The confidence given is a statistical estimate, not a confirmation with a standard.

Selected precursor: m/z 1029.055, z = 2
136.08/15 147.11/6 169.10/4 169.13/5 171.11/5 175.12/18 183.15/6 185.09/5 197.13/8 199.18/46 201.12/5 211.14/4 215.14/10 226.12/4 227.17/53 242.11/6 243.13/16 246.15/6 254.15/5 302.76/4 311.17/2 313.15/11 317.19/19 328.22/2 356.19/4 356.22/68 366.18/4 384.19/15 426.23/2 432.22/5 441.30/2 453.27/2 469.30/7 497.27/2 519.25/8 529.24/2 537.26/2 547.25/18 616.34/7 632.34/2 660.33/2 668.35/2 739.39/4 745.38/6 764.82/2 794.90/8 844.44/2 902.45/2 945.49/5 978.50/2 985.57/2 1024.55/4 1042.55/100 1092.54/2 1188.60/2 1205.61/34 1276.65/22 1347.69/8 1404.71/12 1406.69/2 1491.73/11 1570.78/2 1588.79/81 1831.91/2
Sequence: IIELPSGAAYPTVEAIDAAR
Certainty: confident, 99%
Modified residues: none
Theoretical neutral mass: 2056.0841 Da
Bonds covered: 16 of 19
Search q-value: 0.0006
Order not fixed by the main ion series: T12-V13, A15-I16
Labelled peaks: {"imm(Y)": 136.08, "y1": 175.12, "internal LP-CO": 183.15, "internal PS": 185.09, "a2": 199.18, "internal TV": 201.12, "internal LP": 211.14, "internal IE-CO": 215.14, "b2": 227.17, "internal PSG": 242.11, "internal IE": 243.13, "y2": 246.15, "internal PSGA": 313.15, "y3": 317.19, "a3": 328.22, "b3": 356.22, "internal PSGAA": 384.19, "y4": 432.22, "a4": 441.30, "internal IELP": 453.27, "b4": 469.30, "internal PSGAAY": 547.25, "y6": 616.34, "y7": 745.38, "y16^2": 794.90, "y9": 945.49, "y10-H2O": 1024.55, "y10": 1042.55, "y11": 1205.61, "y12": 1276.65, "y13": 1347.69, "y14": 1404.71, "y15": 1491.73, "y16-H2O": 1570.78, "y16": 1588.79}

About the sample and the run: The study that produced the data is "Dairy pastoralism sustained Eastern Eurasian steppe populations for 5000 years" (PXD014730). Dental calculus demineralized, proteins extracted with a modified SP3 protocol, digested and analysed by LC-MS/MS on a Thermo Q Exactive. The sample: organism: Homo sapiens (ancient); material: dental calculus; extract: demineralized, SP3 protein extraction. Digestion enzyme: trypsin. Instrument for these spectra: Q Exactive.